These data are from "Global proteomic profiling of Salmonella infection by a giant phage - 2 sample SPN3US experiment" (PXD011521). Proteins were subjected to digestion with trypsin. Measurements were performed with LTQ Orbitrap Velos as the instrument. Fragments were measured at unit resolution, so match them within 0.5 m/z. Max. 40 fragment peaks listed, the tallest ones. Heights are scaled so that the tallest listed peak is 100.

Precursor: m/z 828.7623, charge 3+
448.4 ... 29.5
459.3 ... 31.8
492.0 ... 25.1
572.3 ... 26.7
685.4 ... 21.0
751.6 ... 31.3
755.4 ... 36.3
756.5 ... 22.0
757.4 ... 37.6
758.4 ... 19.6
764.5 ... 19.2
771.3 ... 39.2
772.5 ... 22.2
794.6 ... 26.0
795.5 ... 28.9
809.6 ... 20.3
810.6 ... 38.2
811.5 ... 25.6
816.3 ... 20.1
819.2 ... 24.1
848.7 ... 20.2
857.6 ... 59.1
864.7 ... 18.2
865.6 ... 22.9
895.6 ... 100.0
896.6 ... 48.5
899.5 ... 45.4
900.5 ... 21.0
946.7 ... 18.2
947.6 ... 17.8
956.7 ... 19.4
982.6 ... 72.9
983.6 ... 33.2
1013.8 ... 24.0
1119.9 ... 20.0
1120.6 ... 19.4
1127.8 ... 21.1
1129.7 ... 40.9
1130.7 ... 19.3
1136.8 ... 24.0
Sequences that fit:
1. VISEYYP[Oxidation]DDSGLFSPLLLNVVK, long shot
Peaks accounted for: 448.4 -> y8++ | 459.3 -> y4 | 492.0 -> y9++ | 572.3 -> y5 | 685.4 -> y6 | 751.6 -> y14++ | 755.4 -> b6 | 756.5 -> b6 13C | 795.5 -> b14++ | 865.6 -> y16++ | 895.6 -> y8 | 896.6 -> y8 13C | 982.6 -> y9 | 983.6 -> y9 13C | 1013.8 -> b18++ | 1129.7 -> y10 | 1130.7 -> y10 13C | 1136.8 -> y20++